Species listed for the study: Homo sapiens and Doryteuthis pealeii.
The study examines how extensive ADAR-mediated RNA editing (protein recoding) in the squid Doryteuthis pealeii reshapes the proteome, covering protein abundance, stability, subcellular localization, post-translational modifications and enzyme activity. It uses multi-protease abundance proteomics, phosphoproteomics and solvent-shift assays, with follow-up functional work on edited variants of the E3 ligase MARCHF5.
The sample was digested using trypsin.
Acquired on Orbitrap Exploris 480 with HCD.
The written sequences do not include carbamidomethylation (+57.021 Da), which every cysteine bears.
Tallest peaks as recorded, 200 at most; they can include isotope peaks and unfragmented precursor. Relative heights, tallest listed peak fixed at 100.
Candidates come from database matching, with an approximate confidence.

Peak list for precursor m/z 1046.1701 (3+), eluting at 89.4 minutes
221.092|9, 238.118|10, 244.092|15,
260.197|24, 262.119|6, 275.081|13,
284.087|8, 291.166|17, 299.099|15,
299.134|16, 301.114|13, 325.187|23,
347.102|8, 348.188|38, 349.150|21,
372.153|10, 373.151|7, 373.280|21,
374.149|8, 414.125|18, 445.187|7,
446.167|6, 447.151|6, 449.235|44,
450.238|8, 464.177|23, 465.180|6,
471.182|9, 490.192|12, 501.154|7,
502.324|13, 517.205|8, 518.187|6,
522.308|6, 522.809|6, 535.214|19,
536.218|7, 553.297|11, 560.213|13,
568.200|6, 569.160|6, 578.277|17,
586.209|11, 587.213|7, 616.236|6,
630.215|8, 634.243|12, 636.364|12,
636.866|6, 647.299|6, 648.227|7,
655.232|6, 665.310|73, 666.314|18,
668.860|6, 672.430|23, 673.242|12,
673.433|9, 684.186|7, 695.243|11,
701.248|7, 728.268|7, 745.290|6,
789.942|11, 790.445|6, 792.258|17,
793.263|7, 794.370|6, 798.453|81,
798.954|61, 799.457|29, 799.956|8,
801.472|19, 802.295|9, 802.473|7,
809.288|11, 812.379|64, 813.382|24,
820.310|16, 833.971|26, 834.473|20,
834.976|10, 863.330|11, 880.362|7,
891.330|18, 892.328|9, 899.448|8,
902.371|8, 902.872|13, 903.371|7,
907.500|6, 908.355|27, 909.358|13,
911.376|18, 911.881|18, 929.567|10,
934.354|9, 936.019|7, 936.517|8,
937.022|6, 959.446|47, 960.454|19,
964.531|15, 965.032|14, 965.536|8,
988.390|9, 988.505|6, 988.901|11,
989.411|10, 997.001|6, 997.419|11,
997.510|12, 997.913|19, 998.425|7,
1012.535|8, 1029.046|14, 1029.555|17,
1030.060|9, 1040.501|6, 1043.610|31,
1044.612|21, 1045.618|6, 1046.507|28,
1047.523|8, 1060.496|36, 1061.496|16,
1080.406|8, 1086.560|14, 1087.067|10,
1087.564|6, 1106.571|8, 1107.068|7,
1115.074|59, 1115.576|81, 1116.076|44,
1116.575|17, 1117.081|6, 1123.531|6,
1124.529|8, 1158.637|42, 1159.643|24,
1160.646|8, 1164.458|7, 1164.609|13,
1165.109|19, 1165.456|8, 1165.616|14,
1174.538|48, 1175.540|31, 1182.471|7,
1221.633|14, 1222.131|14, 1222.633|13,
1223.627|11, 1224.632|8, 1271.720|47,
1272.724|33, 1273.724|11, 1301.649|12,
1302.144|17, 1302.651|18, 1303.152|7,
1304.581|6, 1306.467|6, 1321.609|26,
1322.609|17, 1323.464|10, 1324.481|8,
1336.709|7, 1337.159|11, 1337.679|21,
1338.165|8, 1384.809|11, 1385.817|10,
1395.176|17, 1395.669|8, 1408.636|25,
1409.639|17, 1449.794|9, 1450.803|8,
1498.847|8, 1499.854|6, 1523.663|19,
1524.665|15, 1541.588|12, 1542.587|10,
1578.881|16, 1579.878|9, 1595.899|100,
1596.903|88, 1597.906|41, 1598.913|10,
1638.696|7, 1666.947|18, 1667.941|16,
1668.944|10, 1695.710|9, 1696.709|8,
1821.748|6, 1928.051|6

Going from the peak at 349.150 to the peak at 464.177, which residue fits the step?
The residue mass of aspartate (D) is 115.027, which matches the gap of 115.027.

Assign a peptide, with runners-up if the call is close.
YGQDACNVGDEGGFAPNILDNKEGLELLK (99%)

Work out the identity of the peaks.
221.092 [b2], 244.092 [int QD], 260.197 [y2], 262.119 [int GGF], 275.081 [int CN], 301.114 [int GQD], 325.187 [int PNI], 347.102 [int DAC], 349.150 [b3], 372.153 [int GQDA], 373.280 [y3], 374.149 [int CNV], 445.187 [int ACNV], 446.167 [b4-H2O], 447.151 [b4-NH3], 464.177 [b4], 465.180 [b4 isotope], 502.324 [y4], 517.205 [b5-H2O], 518.187 [b5-NH3], 522.308 [y9++], 522.809 [y9++ isotope], 535.214 [b5], 536.218 [b5 isotope], 553.297 [int PNILD], 636.364 [y11++], 636.866 [y11++ isotope], 672.430 [y6], 673.433 [y6 isotope], 695.243 [b6], 789.942 [y14-NH3++], 790.445 [y14-NH3++ isotope], 792.258 [b7-NH3], 793.263 [b7-NH3 isotope], 798.453 [y14++], 798.954 [y14++ isotope], 799.457 [y14++ 2nd isotope], 799.956 [y14++ 3rd isotope], 801.472 [y7], 802.473 [y7 isotope], 809.288 [b7], 833.971 [y15++], 834.473 [y15++ isotope], 834.976 [y15++ 2nd isotope], 880.362 [a8], 891.330 [b8-NH3], 892.328 [b8-NH3 isotope], 907.500 [y16++], 908.355 [b8], 909.358 [b8 isotope], 929.567 [y8], 936.019 [y17++], 936.517 [y17++ isotope], 937.022 [y17++ 2nd isotope], 964.531 [y18++], 965.032 [y18++ isotope], 965.536 [y18++ 2nd isotope], 1029.046 [y19++], 1029.555 [y19++ isotope], 1030.060 [y19++ 2nd isotope], 1040.501 [p-NH3+++], 1043.610 [y9], 1044.612 [y9 isotope], 1045.618 [y9 2nd isotope], 1080.406 [b10], 1086.560 [y20++], 1087.067 [y20++ isotope], 1087.564 [y20++ 2nd isotope], 1115.074 [y21++], 1115.576 [y21++ isotope], 1116.076 [y21++ 2nd isotope], 1116.575 [y21++ 3rd isotope], 1158.637 [y10], 1159.643 [y10 isotope], 1160.646 [y10 2nd isotope], 1164.609 [y22++], 1165.109 [y22++ isotope], 1165.616 [y22++ 2nd isotope], 1221.633 [y23++], 1222.131 [y23++ isotope], 1222.633 [y23++ 2nd isotope], 1271.720 [y11], 1272.724 [y11 isotope], 1273.724 [y11 2nd isotope], 1301.649 [y24++], 1302.144 [y24++ isotope], 1302.651 [y24++ 2nd isotope], 1303.152 [y24++ 3rd isotope], 1306.467 [b13-NH3], 1337.159 [y25++], 1384.809 [y12], 1385.817 [y12 isotope], 1498.847 [y13], 1499.854 [y13 isotope], 1541.588 [b15], 1542.587 [b15 isotope], 1578.881 [y14-NH3], 1579.878 [y14-NH3 isotope], 1595.899 [y14], 1596.903 [y14 isotope], 1597.906 [y14 2nd isotope], 1598.913 [y14 3rd isotope], 1666.947 [y15], 1667.941 [y15 isotope], 1668.944 [y15 2nd isotope], 1928.051 [y18]

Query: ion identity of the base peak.
At m/z 1595.899 the ion is y14, which denotes the last 14 residues (PNILDNKEGLELLK), charge 1+.

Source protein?
Enolase (O02654, Doryteuthis pealeii), residues 200 to 228.

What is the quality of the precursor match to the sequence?
Using the theoretical m/z of 1046.1679, one obtains an error of +2.1 ppm.

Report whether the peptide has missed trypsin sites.
Count: 1. Location: after K22.